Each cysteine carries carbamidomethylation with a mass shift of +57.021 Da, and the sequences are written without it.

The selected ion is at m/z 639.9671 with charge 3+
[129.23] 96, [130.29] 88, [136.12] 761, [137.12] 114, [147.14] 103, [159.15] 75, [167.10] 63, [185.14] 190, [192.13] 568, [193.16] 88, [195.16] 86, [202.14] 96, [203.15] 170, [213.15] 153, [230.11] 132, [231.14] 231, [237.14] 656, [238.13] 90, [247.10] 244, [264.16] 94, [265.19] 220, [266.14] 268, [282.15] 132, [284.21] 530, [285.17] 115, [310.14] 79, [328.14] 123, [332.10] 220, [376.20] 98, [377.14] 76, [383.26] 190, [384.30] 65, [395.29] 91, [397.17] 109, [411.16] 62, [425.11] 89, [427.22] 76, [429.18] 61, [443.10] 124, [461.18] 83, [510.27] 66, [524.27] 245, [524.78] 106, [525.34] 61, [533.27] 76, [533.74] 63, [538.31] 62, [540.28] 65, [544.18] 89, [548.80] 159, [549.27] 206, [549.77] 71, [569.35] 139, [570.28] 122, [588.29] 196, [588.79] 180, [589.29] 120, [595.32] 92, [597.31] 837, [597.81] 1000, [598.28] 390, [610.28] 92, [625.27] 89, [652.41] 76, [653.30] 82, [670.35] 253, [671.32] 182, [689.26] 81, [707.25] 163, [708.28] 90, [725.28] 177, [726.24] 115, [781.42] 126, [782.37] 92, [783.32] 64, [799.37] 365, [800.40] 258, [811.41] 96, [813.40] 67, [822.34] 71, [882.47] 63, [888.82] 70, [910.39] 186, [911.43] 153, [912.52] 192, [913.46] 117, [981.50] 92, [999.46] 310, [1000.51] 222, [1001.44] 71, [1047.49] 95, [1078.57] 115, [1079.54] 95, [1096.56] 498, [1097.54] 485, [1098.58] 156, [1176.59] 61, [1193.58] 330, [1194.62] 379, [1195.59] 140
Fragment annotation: 147.14 [y1 +K], 284.21 [y2 +H], 383.26 [y3 +V], 192.13 [y3(2+)], 569.35 [y4 +W], 670.35 [y5 +T], 799.37 [y6 +E], 912.52 [y7 +I], 999.46 [y8 +S], 1096.56 [y9 +P], 549.27 [y9(2+)], 1193.58 [y10 +P], 597.81 [y10(2+)], 265.19 [b2 +YT], 610.28 [b5 +ETD], 725.28 [b6 +D], 822.34 [b7 +P], 266.14 [y2-18], 652.41 [y5-18], 653.30 [y5-17], 781.42 [y6-18], 1176.59 [y10-17], 247.10 [b2-18], 707.25 [b6-18], 237.14 [a2], 136.12 [immonium Y], 159.15 [immonium W], 384.30 [y3 isotope], 708.28 [b6-18 isotope], 913.46 [y7 isotope], 1000.51 [y8 isotope]
Leading candidate: YTETDDPPSIETWVHK, 99%
Elemental formula: C86H124N20O30
Monoisotopic mass: 1916.8792 Da
Precursor error: +0.1 ppm
Matched intensity: 47%
Bond coverage: 12 of 15
Protein: Diaminopimelate decarboxylase (lysA, Q112C4)
Species: Trichodesmium erythraeum
Observed mass: 1916.879 Da

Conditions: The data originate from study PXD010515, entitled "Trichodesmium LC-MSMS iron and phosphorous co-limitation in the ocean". Organism of origin: Trichodesmium erythraeum IMS101. Sample details: strain: IMS101. The proteins had been digested by trypsin. The peptides were measured on Orbitrap Fusion. Fragment tolerance: 0.5 m/z.